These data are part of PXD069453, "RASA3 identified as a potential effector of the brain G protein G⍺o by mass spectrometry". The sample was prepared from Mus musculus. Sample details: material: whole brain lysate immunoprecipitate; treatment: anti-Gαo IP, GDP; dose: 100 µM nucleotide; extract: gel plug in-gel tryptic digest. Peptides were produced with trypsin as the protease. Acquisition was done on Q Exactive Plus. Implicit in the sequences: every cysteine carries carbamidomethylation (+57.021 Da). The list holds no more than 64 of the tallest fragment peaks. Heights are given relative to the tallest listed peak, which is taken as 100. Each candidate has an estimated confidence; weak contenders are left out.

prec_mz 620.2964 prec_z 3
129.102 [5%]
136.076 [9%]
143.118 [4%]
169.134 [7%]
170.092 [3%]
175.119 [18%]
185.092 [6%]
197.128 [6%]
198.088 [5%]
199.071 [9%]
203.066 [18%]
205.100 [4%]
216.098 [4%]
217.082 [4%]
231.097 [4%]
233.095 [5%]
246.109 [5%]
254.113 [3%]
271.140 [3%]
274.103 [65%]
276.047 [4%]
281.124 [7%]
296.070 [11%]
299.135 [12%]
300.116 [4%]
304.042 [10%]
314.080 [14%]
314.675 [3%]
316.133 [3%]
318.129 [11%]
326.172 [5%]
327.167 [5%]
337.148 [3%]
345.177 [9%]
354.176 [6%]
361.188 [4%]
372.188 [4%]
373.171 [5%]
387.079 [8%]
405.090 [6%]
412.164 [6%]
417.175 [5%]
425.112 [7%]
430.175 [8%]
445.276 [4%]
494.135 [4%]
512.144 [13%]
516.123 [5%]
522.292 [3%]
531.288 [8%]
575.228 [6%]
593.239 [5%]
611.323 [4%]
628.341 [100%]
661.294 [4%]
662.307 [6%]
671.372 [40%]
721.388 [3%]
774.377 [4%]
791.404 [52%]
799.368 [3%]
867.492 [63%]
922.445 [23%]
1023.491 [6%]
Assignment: not identified
Neutral mass: 1857.867 Da